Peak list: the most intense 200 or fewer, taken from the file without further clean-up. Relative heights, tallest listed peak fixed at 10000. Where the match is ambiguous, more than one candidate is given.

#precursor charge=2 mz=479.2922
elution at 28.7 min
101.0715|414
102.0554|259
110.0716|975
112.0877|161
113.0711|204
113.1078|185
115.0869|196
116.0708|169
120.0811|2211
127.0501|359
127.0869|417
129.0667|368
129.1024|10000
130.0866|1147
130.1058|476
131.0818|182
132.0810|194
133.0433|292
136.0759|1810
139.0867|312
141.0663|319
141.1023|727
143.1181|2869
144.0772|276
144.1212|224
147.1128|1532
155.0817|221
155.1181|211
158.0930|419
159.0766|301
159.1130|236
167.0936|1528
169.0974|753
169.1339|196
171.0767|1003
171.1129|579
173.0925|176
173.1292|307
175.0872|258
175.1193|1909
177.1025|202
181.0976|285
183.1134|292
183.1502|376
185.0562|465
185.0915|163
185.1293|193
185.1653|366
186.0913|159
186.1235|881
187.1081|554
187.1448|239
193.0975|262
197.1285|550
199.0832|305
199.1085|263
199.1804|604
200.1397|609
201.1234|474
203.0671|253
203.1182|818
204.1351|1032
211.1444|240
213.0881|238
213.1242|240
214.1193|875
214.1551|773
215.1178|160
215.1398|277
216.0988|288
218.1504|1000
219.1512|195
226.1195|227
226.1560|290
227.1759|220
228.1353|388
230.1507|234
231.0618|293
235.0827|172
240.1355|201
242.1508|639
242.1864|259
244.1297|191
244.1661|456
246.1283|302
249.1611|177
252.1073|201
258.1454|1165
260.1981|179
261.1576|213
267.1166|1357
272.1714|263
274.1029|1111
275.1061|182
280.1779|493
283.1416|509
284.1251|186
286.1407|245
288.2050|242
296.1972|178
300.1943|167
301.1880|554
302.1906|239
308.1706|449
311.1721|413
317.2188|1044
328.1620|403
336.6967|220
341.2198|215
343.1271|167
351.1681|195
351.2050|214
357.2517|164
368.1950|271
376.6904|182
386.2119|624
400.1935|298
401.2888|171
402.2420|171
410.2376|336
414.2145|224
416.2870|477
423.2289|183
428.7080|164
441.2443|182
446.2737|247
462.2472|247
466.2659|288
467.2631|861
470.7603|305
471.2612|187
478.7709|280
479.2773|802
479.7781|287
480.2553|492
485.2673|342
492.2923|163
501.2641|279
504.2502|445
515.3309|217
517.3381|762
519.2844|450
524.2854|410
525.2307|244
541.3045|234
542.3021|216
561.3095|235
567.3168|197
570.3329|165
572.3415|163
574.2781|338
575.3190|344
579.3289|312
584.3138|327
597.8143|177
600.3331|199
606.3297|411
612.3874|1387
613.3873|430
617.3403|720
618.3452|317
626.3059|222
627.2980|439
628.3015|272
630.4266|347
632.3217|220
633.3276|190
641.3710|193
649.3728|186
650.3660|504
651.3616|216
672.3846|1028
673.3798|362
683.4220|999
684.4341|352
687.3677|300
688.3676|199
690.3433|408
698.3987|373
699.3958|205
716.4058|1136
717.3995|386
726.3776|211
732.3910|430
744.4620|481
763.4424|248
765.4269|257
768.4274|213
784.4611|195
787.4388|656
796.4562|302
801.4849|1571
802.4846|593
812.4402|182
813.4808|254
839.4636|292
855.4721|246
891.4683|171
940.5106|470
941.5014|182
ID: (cam)-VGNLTVVAK
Confidence: good
Monoisotopic mass: 956.5655 Da; Matched intensity: 25%; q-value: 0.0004; Order not shown by the fragments: none
Ion assignments: 129.1024 a1, 801.4849 y8, 147.1128 y1, 130.0866 y1-NH3, 317.2188 y3, 218.1504 y2, 186.1235 a2, 214.1193 b2, 517.3381 y5, 200.1397 y2-H2O, 802.4846 y8 13C, 744.4620 y7, 416.2870 y4, 130.1058 a1 13C, 201.1234 y2-NH3, 524.2854 b5-H2O, 328.1620 b3, 219.1512 y2 13C, 784.4611 y8-NH3, 441.2443 b4, 300.1943 y3-NH3

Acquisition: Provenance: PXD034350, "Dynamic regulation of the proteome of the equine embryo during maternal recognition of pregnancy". Taxonomy: Equus caballus. Digestion enzyme: trypsin. Peptides were fragmented with HCD and the spectra were recorded on Q Exactive HF.